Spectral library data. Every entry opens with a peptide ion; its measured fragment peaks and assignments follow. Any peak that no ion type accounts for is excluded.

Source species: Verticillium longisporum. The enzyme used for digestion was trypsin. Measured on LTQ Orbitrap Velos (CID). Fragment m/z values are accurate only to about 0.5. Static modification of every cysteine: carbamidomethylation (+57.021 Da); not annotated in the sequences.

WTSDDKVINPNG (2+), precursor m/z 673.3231
287.27 46% (y3)
401.29 71% (y4)
635.82 55% (b11++)
664.15 100% (prec-H2O++)
733.57 18% (b6)
832.36 16% (b7)
945.52 85% (b8)
946.55 15% (b8 M+1)
1058.93 46% (y10)
1059.58 86% (b9)
1060.49 32% (b9 M+1)
Confidence in the match: 0.98